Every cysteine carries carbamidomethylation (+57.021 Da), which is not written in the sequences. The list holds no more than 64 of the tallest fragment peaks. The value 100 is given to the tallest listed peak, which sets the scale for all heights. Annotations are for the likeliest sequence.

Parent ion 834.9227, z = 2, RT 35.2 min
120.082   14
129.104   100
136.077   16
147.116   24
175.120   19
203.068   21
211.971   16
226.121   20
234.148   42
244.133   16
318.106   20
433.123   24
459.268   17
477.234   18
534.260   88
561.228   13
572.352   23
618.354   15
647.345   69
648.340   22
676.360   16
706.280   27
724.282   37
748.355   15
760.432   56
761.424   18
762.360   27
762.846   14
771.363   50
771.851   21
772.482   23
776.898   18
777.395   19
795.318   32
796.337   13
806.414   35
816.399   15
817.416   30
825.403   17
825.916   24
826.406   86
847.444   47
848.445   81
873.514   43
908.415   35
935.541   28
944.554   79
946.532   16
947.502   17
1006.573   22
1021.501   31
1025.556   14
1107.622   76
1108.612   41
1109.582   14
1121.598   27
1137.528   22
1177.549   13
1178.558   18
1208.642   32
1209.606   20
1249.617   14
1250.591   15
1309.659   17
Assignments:
- precursor-17^2+, 826.406
- y11, 1208.642
- y8, 935.541
- y10, 1121.598
- precursor-18^2+, 825.916
- y5, 572.352
- y7, 772.482
- y9, 1006.573
- y1, 175.120
- y4, 459.268
- y12, 1309.659
- immonium Y, 136.077
Candidate sequences:
#1 SGAGSTSDAYTVIQVGR: good
Intensity explained: 17%; Cleavages seen: 9 of 16; Neutral mass: 1667.831 Da; Order taken from the database: S1-S5, T11-V12, Q14-G16

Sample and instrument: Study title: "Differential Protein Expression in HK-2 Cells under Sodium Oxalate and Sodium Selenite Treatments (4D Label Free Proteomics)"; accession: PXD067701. The sample under study is from Homo sapiens. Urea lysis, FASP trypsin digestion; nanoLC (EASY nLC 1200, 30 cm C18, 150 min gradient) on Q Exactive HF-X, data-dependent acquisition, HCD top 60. Sample conditions: strain: HK-2; material: cells; treatment: sodium oxalate. The peptides result from digestion with trypsin. Fragmentation by HCD.